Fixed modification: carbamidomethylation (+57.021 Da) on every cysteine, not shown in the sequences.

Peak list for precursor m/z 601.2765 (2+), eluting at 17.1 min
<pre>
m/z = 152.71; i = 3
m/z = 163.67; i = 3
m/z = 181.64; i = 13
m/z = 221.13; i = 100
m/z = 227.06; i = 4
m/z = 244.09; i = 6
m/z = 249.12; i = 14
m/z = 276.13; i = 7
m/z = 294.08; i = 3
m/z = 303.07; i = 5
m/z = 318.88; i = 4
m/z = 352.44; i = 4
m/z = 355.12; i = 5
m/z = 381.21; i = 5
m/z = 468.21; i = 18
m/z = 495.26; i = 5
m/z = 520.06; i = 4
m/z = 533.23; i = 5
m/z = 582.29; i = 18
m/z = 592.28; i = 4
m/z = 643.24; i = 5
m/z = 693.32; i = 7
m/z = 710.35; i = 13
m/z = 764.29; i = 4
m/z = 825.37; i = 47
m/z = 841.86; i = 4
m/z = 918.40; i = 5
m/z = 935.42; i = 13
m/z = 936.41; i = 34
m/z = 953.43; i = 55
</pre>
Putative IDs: {"TFQDQSNSFK": "almost certain"}
PTMs: none | Chemical formula: C52H76N14O19 | Theoretical neutral mass: 1200.5411 Da | Intensity explained: 83% | Backbone bonds with an ion: 6 of 9 | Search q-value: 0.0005 | Order not shown by the fragments: T1-F2, S8-K10
Identified fragments: 381.21 y3, 495.26 y4, 582.29 y5, 710.35 y6, 825.37 y7, 953.43 y8, 249.12 b2, 693.32 y6-NH3, 935.42 y8-H2O, 936.41 y8-NH3, 468.21 y8-H2O++, 221.13 a2, 592.28 parent-H2O++, 244.09 int. QD, 276.13 int. FQ

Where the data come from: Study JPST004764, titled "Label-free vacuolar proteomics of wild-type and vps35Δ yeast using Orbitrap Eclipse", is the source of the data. Species: Saccharomyces cerevisiae. Experimental condition: strain: BY4741; material: isolated vacuoles; genotype: wild type; time: stationary phase. The digesting enzyme was trypsin. Fragmentation: HCD; instrument: Orbitrap Eclipse.